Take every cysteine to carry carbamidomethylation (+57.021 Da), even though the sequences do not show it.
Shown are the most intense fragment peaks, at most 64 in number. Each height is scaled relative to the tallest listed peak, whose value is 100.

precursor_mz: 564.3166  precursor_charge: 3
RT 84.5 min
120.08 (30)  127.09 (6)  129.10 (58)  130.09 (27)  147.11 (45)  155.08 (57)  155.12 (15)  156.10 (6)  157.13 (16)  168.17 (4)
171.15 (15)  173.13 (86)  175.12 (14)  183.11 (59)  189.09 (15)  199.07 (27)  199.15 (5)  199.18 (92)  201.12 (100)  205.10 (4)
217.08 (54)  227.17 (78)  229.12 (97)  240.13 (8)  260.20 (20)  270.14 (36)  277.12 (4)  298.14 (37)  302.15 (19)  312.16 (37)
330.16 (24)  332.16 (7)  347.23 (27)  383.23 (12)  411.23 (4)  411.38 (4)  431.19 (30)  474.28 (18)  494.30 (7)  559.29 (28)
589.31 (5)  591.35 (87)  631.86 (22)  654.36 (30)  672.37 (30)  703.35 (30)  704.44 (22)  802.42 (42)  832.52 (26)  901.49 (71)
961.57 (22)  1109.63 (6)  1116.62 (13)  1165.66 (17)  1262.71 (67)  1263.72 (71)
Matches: {"IDTVPGFEKLPFSLK": "99%"}
Modified residues: none | Monoisotopic mass: 1689.9342 Da | Precursor error: -3.7 ppm | Bond coverage: 12 of 14 | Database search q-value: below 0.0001 | Residues the ladder does not order: I1-D2, G6-F7
Peak labels:
- F immonium, 120.08
- y1-H2O, 129.10
- y1-NH3, 130.09
- y1, 147.11
- a2, 201.12
- b2, 229.12
- y2, 260.20
- internal PGF, 302.15
- b3-H2O, 312.16
- b3, 330.16
- internal PFS, 332.16
- y3, 347.23
- b4-H2O, 411.23
- internal PGFE, 431.19
- y4, 494.30
- internal PGFEK, 559.29
- y5, 591.35
- y11²⁺, 631.86
- internal PGFEKL, 672.37
- y6, 704.44
- y7, 832.52
- y8, 961.57
- y10, 1165.66
- y11, 1262.71
- y11 13C, 1263.72

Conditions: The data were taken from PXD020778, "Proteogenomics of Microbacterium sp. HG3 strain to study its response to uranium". Sample organism: Microbacterium sp. Recorded for this sample: strain: HG3. The digest was prepared with trypsin. Mass spectrometer: Q Exactive HF.